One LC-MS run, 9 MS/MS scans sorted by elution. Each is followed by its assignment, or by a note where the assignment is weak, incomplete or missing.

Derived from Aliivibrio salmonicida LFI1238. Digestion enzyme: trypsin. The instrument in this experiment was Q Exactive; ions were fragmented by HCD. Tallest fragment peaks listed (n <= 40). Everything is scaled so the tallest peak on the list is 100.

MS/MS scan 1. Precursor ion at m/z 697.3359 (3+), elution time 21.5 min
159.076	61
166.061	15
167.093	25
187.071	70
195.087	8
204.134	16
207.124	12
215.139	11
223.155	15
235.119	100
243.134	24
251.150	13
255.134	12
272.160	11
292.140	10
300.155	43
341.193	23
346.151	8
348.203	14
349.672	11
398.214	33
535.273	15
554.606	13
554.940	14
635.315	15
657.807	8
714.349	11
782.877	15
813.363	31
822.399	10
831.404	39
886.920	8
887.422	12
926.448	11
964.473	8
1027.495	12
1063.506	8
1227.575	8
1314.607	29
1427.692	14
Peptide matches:
1. DALEPHISAETLDYHH(+57.02)GK (unlikely)
2. DALEPHISAETLDYH(+57.02)HGK (unlikely)
3. DALEPHISAETLDYHHGK(+57.02) (unlikely)
The fragments leave the site open.
Explained peaks under the best match: 159.08 (a2), 187.07 (b2), 204.13 (y2), 207.12 (int PH-CO), 215.14 (int TL), 223.16 (int HI-CO), 235.12 (int PH), 243.13 (int LE), 251.15 (int HI), 272.16 (a3), 300.16 (b3), 348.20 (int PHI), 349.67 (y5^2), 398.21 (y3), 535.27 (y4), 635.32 (y16^3), 657.81 (y11^2), 714.35 (y12^2), 782.88 (y13^2), 813.36 (y6), 822.40 (y14-H2O^2), 831.40 (y14^2), 886.92 (y15-H2O^2), 887.42 (y15-H2O^2 isotope), 926.45 (y7), 1027.50 (y8), 1063.51 (b10), 1227.58 (y10), 1314.61 (y11), 1427.69 (y12)

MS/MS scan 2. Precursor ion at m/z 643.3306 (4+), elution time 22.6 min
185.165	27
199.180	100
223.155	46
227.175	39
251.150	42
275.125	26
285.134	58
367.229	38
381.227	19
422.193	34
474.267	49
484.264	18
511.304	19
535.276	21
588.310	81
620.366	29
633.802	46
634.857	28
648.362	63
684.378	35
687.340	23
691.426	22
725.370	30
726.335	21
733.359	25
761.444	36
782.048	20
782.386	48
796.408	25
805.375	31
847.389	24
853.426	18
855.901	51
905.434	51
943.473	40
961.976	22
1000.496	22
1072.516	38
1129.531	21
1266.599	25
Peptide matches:
1. LLFHHIVTSANAH(+57.02)EFAHNGIER (possible)
2. LLFHHIVTSANAHEFAH(+57.02)NGIER (unlikely)
The fragments leave the site open.
Explained peaks under the best match: 199.18 (a2), 223.16 (int HI-CO), 227.18 (b2), 251.15 (int HI), 275.13 (int HH), 285.13 (int FH), 381.23 (b6^2), 422.19 (int FHH), 474.27 (y4), 511.30 (b4), 535.28 (int LFHH), 588.31 (y5), 620.37 (a5), 633.80 (y10^2), 648.36 (b5), 687.34 (y18^3), 725.37 (y6), 726.34 (y12^2), 761.44 (b6), 782.05 (y20^3), 782.39 (y20^3 isotope), 796.41 (y7), 805.38 (y14^2), 847.39 (y15-NH3^2), 855.90 (y15^2), 905.43 (y16^2), 943.47 (y8), 961.98 (y17^2), 1072.52 (y9), 1266.60 (y10)

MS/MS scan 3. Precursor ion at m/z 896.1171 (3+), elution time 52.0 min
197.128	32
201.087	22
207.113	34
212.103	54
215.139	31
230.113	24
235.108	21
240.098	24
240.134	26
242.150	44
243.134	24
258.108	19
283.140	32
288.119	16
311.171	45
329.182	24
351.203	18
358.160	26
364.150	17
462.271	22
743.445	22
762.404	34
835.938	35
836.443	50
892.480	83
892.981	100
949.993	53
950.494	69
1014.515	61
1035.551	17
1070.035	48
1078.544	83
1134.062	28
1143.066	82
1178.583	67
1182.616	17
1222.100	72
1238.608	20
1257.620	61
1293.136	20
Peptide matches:
1. VAASAEQEDLFGTIREMYQKLER with an M+2 precursor (confident)
Chemical formula: C116H186N32O39S
Explained intensity: 84%
Explained peaks: 197.13 (int TI-H2O), 201.09 (int AE), 212.10 (int AAS-H2O), 215.14 (int TI), 230.11 (int AAS), 240.10 (int EQ-H2O), 242.15 (b3), 243.13 (int LE), 258.11 (int EQ), 288.12 (int SAE), 311.17 (b4-H2O), 329.18 (b4), 358.16 (int EDL), 762.40 (y12^2), 835.94 (y13^2), 836.44 (y13^2 isotope), 892.48 (y14^2), 892.98 (y14^2 isotope), 949.99 (y15^2), 950.49 (y15^2 isotope), 1014.52 (y16^2), 1070.04 (y17-NH3^2), 1078.54 (y17^2), 1134.06 (y18-H2O^2), 1143.07 (y18^2), 1178.58 (y19^2), 1222.10 (y20^2), 1257.62 (y21^2), 1293.14 (y22^2)

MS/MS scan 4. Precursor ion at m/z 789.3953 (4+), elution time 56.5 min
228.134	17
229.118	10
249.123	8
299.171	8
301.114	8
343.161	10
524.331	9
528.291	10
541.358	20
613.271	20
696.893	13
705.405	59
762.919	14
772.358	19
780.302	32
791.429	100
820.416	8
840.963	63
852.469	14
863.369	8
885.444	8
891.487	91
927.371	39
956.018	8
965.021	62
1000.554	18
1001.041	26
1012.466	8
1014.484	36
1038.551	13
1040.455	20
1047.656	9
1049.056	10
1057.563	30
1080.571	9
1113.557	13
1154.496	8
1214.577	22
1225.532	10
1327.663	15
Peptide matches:
1. KMSM(+15.99)GNDFLNAFTVGDQLLWGAAEPLRR with an M+1 precursor (possible)
2. KM(+15.99)SMGNDFLNAFTVGDQLLWGAAEPLRR with an M+1 precursor (possible)
The fragments leave the site open.
Explained peaks under the best match: 228.13 (int LN), 249.12 (int FT), 299.17 (int LNA), 301.11 (int GDQ), 524.33 (y4-NH3), 528.29 (y9^2), 541.36 (y4), 613.27 (b11^2), 696.89 (y12-NH3^2), 705.41 (y12^2), 762.92 (y13^2), 780.30 (b7), 791.43 (y14^2), 840.96 (y15^2), 852.47 (y8-NH3), 863.37 (b8-CH4SO), 891.49 (y16^2), 927.37 (b8), 956.02 (y17-H2O^2), 965.02 (y17^2), 1012.47 (a9), 1038.55 (y9-NH3), 1040.46 (b9), 1049.06 (y19-NH3^2), 1057.56 (y19^2), 1154.50 (b10), 1225.53 (b11)

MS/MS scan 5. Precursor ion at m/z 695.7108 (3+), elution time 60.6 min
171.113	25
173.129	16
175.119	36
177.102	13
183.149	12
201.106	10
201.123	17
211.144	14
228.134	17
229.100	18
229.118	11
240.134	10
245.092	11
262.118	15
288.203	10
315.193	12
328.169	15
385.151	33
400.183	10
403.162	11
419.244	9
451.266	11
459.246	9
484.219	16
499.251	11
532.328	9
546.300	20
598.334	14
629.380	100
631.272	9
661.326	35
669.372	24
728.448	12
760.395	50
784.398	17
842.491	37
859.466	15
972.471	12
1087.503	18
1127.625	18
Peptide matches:
1. VAINFADGAVN(+0.98)GINVPLMIR (probable)
Chemical formula: C93H153N25O27S
Explained intensity: 49%
Explained peaks: 171.11 (b2), 175.12 (y1), 183.15 (int PL-CO), 211.14 (int PL), 228.13 (int IN), 262.12 (int NF), 288.20 (y2), 315.19 (y5^2), 400.18 (int N(+0.98)GIN), 419.24 (y3), 532.33 (y4), 598.33 (b6-H2O), 629.38 (y5), 669.37 (y13-NH3^2), 728.45 (y6), 842.49 (y7), 1127.63 (y10)

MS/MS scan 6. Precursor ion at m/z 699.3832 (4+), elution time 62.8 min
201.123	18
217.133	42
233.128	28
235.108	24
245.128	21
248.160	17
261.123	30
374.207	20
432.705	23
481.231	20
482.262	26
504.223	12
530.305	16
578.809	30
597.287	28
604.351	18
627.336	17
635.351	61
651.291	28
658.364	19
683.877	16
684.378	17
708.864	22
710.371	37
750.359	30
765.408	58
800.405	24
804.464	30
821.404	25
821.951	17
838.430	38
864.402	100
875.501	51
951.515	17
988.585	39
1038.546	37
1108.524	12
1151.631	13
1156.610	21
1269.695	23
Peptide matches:
1. DFGKRPQVLDIPYLLSIQLDSFTK with an M+1 precursor (confident)
Chemical formula: C130H205N31O37
Explained intensity: 53%
Explained peaks: 201.12 (int LS), 233.13 (int PY-CO), 235.11 (a2), 248.16 (y2), 261.12 (int PY), 374.21 (int IPY), 482.26 (y4), 578.81 (b10^2), 597.29 (y5), 635.35 (b11^2), 683.88 (b12^2), 684.38 (b12^2 isotope), 710.37 (y6), 765.41 (b13^2), 821.40 (y7-NH3), 821.95 (b14^2), 838.43 (y7), 951.52 (y8), 1038.55 (y9), 1151.63 (y10), 1156.61 (b10), 1269.70 (b11)

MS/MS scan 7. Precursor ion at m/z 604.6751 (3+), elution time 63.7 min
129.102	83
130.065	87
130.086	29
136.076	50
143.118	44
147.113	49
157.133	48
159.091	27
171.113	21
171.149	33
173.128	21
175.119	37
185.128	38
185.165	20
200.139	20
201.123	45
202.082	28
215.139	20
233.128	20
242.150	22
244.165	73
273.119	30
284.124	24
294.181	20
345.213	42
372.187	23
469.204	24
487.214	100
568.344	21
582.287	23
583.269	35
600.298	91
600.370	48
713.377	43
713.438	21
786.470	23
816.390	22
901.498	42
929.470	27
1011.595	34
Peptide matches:
1. (+57.02)-SGAVDLIVVDSVAALTPK (likely)
Explained peaks: 129.10 (y1-H2O), 130.09 (y1-NH3), 143.12 (int AV-CO), 147.11 (y1), 157.13 (int AL-CO), 171.11 (int AV), 185.13 (int AL), 202.08 (b2), 215.14 (int LT), 242.15 (int VAA), 244.17 (y2), 273.12 (b3), 345.21 (y3), 372.19 (b4), 469.20 (b5-H2O), 487.21 (b5), 582.29 (b6-H2O), 600.30 (b6), 600.37 (y6), 713.38 (b7), 786.47 (y8), 901.50 (y9)

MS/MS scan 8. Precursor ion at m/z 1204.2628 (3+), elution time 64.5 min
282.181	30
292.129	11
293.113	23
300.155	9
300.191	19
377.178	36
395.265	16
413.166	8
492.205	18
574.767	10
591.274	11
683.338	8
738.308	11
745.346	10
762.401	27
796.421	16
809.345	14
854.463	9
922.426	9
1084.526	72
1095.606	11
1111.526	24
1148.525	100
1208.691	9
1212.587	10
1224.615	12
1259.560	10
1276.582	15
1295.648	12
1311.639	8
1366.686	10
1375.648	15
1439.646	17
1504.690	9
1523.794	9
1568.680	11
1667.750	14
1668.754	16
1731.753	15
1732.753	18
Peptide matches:
1. IVSLPDAEKAAIEADLAAVYEYQPELAM(+15.99)VDSDR with an M+2 precursor (confident)
Chemical formula: C158H250N38O56S
Explained intensity: 87%
Explained peaks: 282.18 (b3-H2O), 292.13 (int YQ), 293.11 (int YE), 300.16 (int ADL), 300.19 (b3), 377.18 (y3), 395.27 (b4-H2O), 413.17 (int PDAE), 492.21 (y4), 574.77 (y10^2), 591.27 (y5), 738.31 (y6), 745.35 (y7-CH4SO), 762.40 (b15^2), 809.35 (y7), 854.46 (b17^2), 922.43 (y8), 1084.53 (y10-CH4SO), 1095.61 (b11), 1148.53 (y10), 1208.69 (b12), 1212.59 (y11-CH4SO), 1259.56 (y11-NH3), 1276.58 (y11), 1375.65 (y12-CH4SO), 1439.65 (y12), 1504.69 (y13-CH4SO), 1523.79 (b15), 1568.68 (y13), 1667.75 (y14-CH4SO), 1668.75 (y14-CH4SO isotope), 1731.75 (y14), 1732.75 (y14 isotope)

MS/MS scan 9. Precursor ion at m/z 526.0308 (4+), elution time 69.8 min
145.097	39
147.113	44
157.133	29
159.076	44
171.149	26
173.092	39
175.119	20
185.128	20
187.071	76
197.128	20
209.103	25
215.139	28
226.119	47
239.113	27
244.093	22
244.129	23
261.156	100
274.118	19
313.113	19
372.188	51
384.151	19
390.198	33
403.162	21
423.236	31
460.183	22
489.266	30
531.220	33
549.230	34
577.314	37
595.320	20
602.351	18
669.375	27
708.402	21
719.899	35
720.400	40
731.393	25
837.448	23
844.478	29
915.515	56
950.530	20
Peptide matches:
1. ADAGSFITALTHAIELVENK with an M+1 precursor (confident)
Chemical formula: C93H150N24O31
Explained intensity: 80%
Explained peaks: 145.10 (int TA-CO), 147.11 (y1), 157.13 (int AL-CO), 159.08 (a2), 173.09 (int TA), 185.13 (int AL), 187.07 (b2), 197.13 (int IT-H2O), 209.10 (int HA), 215.14 (int IT), 239.11 (int TH), 244.09 (int EN), 244.13 (y2-NH3), 261.16 (y2), 372.19 (y3-H2O), 384.15 (b5-H2O), 390.20 (y3), 423.24 (int ALTH), 489.27 (y4), 531.22 (b6-H2O), 549.23 (b6), 577.31 (y10^2), 602.35 (y5), 669.38 (y12^2), 719.90 (y13^2), 720.40 (y13^2 isotope), 731.39 (y6), 844.48 (y7), 915.52 (y8)